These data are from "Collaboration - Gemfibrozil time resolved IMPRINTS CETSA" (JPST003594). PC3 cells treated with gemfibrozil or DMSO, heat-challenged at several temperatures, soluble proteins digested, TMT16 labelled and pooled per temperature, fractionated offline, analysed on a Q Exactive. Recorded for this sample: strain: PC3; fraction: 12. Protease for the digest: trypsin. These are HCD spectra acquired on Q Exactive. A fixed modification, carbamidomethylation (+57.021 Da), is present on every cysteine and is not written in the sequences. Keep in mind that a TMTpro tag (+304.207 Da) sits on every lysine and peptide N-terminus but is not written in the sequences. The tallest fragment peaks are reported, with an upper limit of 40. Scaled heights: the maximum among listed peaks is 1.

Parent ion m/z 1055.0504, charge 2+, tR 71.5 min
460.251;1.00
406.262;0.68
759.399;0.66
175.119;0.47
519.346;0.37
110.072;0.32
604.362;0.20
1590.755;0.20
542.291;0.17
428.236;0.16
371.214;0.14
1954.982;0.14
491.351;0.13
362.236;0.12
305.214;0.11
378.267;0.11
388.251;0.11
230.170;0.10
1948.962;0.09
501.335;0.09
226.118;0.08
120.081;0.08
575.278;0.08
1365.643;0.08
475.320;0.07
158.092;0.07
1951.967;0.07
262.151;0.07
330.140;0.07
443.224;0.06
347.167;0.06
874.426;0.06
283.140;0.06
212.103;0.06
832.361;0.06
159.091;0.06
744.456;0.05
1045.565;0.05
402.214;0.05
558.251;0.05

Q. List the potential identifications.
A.
- TLPQGFTWDALDLGDR, probability 99%

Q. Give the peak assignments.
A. 460.251 [y4], 406.262 [b1], 759.399 [y7], 175.119 [y1], 519.346 [b2], 1590.755 [y14], 491.351 [a2], 305.214 [whole tag], 378.267 [a1], 501.335 [b2-H2O], 226.118 [int(PQ)], 120.081 [Imm-F], 575.278 [y5], 1365.643 [y12], 158.092 [y1-NH3], 330.140 [y3-NH3], 443.224 [y4-NH3], 347.167 [y3], 874.426 [y8], 283.140 [int(PQG)], 159.091 [Imm-W], 744.456 [b4], 558.251 [y5-NH3]

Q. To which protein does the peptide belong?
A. Glycylpeptide N-tetradecanoyltransferase 1 (NMT1, P30419), residues 151 to 166.